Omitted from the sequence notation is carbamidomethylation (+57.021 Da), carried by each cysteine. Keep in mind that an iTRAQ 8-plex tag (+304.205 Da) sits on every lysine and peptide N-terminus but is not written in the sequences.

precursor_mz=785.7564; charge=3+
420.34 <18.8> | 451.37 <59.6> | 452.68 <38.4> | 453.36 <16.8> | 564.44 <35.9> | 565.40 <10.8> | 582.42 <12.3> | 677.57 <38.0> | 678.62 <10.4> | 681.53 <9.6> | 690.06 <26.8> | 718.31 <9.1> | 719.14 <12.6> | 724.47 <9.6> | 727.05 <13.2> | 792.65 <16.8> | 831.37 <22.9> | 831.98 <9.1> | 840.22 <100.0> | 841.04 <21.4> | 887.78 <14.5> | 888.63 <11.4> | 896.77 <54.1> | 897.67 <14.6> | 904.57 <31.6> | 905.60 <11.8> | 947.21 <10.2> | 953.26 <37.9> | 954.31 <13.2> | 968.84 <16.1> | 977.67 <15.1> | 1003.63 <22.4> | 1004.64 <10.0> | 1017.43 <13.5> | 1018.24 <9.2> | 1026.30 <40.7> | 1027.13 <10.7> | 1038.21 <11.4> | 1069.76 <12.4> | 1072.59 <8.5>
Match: DRVNDVCTNGQDLIK
Probability correct: 0.99
Modifications: only the fixed ones
Monoisotopic mass: 2354.2474 Da
Precursor mass error: +0.0 ppm
Share of listed intensity explained: 66%
Cleavages seen: 9 of 14
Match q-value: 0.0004
Residues the ladder does not order: R2-D5, T8-N9, G10-Q11
What each peak is:
840.22 → b12(2+)
451.37 → y1
896.77 → b13(2+)
452.68 → b5(2+)
677.57 → y3
953.26 → b14(2+)
564.44 → y2
904.57 → b5
690.06 → b9(2+)
1003.63 → b6
420.34 → b1
792.65 → y4
968.84 → y14(2+)
977.67 → y6
582.42 → b7(2+)
905.60 → b5+i
565.40 → y2+i
678.62 → y3+i
1004.64 → b6+i

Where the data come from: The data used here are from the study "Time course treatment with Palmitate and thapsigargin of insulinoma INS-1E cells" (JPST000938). The sample was sourced from Rattus rattus. Sample conditions: material: INS-1E insulinoma cells; strain: INS-1E. Proteolysis: trypsin. MS/MS on LTQ Orbitrap Velos, fragmentation by CID. MS2 resolution: low (0.5 m/z tolerance).